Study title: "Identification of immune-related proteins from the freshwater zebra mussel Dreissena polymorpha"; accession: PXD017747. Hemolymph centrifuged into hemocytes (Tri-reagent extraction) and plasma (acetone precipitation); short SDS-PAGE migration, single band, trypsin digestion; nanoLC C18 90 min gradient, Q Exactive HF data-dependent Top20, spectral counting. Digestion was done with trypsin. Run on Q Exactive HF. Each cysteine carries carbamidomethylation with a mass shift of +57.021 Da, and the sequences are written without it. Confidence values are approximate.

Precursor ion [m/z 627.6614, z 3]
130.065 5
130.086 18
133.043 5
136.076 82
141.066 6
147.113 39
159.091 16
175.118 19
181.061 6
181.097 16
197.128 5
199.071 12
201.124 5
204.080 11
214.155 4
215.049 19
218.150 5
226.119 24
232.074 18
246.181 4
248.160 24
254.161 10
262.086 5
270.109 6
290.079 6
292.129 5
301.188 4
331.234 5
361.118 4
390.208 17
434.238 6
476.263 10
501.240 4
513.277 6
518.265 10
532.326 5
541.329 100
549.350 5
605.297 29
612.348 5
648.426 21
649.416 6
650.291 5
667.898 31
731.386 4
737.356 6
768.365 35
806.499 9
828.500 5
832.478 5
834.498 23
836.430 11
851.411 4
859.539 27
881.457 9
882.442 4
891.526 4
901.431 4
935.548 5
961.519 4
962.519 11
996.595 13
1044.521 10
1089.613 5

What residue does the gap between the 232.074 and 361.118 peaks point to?
Peak-to-peak difference 129.044; matches glutamate (E), residue mass 129.043.

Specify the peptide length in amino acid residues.
16 residues long.

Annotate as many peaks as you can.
{"y1-NH3": 130.086, "immonium C(cam)": 133.043, "y1": 147.113, "y3^2": 197.128, "a2": 204.080, "b2": 232.074, "y2": 246.181, "b3": 361.118, "internal PQIH": 476.263, "y11^2": 667.898, "y7": 859.539, "y8": 996.595}

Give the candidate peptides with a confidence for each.
ACEADPQIHPLKQFVK [99%]
Another precursor seems to contribute: KNDHELVYLYSQGTGR/3 at m/z 627.31, with y1 175.118, y4 390.208, y5 518.265, y6 605.297, b6 737.356, y7 768.365, b7 836.430